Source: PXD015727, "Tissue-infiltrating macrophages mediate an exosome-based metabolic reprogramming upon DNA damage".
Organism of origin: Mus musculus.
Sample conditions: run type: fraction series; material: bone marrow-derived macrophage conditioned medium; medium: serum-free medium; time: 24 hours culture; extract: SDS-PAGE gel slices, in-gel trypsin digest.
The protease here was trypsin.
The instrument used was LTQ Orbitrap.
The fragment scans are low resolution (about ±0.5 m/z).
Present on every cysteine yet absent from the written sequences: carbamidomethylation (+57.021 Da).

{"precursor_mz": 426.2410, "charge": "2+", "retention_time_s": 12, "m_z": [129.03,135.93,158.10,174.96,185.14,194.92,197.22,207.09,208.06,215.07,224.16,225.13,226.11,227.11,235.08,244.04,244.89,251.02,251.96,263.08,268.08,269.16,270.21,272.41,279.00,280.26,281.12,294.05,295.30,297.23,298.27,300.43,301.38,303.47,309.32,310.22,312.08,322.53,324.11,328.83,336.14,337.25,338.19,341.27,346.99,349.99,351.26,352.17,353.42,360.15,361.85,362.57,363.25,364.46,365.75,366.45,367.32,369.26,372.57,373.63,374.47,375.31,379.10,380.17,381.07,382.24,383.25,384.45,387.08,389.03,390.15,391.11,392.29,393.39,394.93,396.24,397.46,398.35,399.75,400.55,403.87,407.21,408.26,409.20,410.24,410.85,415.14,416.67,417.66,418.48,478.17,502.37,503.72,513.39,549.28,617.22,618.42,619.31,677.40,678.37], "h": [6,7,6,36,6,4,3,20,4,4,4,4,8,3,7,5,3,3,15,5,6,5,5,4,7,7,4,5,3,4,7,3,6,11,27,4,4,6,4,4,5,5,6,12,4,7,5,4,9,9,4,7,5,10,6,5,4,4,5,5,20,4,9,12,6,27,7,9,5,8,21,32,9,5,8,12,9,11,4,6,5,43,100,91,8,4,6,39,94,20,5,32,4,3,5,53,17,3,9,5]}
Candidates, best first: {"AYDKAKR": "95%"}
PTMs: none; Intensity explained: 32%; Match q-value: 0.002; From protein: Eukaryotic translation initiation factor 5B (Eif5b, Q05D44); Order not fixed by the main ion series: none
Peaks accounted for:
y1+ 174.96
y2+ 303.47
y3+ 374.47
y4+ 502.37
y4++ 251.96
y5+ 617.22
y5++ 309.32
y6++ 391.11
b2+ 235.08
b4+ 478.17
b5+ 549.28
b6+ 677.40
a2+ 207.09
precursor-H2O++ 417.66
y3+ 13C 375.31
b6+ 13C 678.37